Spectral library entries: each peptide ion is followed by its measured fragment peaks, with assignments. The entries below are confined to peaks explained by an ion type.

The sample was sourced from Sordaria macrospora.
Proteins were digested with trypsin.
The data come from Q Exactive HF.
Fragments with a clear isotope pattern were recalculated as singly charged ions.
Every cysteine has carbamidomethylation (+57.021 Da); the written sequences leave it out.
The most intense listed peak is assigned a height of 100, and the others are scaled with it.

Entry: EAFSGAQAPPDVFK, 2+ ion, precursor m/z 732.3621
101.071/9.0 imm Q
102.055/1.7 a1+
120.081/38.4 imm F
129.103/6.1 y1-H2O+
130.087/2.1 y1-NH3+
147.113/6.4 y1+
173.092/10.3 a2+
183.077/8.4 b2-H2O+
201.087/23.7 b2+
216.098/5.5 internal SGA
294.181/8.5 y2+
310.140/9.8 internal PPD
330.145/6.9 b3-H2O+
344.156/5.3 internal SGAQ
348.155/4.0 b3+
409.209/10.4 internal PPDV
417.180/4.1 b4-H2O+
459.227/3.6 internal PDVF
474.200/8.0 b5-H2O+
492.211/1.9 b5+
545.234/5.3 b6-H2O+
556.280/4.4 internal PPDVF
605.329/8.2 y5+
684.373/10.3 y6-H2O+
702.383/100.0 y6+
744.328/2.1 b8-H2O+
773.421/30.4 y7+
884.457/11.3 y8-NH3+
901.473/3.5 y8+
972.510/8.1 y9+
1029.540/16.6 y10+
1116.570/10.3 y11+
Match confidence: 99%

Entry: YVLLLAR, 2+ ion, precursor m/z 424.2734
72.082/18.3 imm V
86.097/34.0 imm L/I
136.076/100.0 imm Y
157.134/7.3 internal LA-CO
158.093/3.5 y1-NH3+
175.119/22.9 y1+
185.129/5.2 internal LA
185.165/2.3 internal VL-CO
199.181/7.3 internal LL-CO
213.161/1.9 internal VL
227.176/9.9 internal LL
229.130/5.7 y2-NH3+
235.145/90.7 a2+
246.157/6.8 y2+
263.140/28.7 b2+
340.260/2.4 internal LLL
342.214/5.4 y3-NH3+
359.241/20.7 y3+
376.223/2.8 b3+
472.325/28.6 y4+
585.410/99.3 y5+
684.478/11.8 y6+
Match confidence: 99%

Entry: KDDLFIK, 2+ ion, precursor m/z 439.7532
84.082/100.0 imm K-NH3
86.097/39.8 imm L/I
101.108/3.1 a1+
120.081/12.8 imm F
129.103/48.1 y1-H2O+
130.087/29.3 y1-NH3+
130.104/1.0 y1-H2O+ M+1
147.113/39.9 y1+
226.118/1.4 b2-H2O+
227.104/3.3 b2-NH3+
229.118/2.8 internal DL
233.164/3.0 internal LF-CO
242.186/2.7 y2-H2O+
244.129/5.6 b2+
260.197/13.7 y2+
261.160/2.7 internal LF
341.145/2.6 b3-H2O+
342.129/5.5 b3-NH3+
344.146/22.4 internal DDL
359.157/3.2 b3+
376.187/4.9 internal DLF
407.265/5.1 y3+
455.215/9.0 b4-NH3+
472.243/4.4 b4+
491.215/10.8 internal DDLF
520.349/5.9 y4+
591.316/2.7 a5+
601.299/1.3 b5-H2O+
602.286/6.9 b5-NH3+
619.311/7.4 b5+
635.373/5.0 y5+
704.396/3.2 a6+
732.397/1.3 b6+
750.405/25.4 y6+
878.502/15.8 precursor+
Match confidence: 99%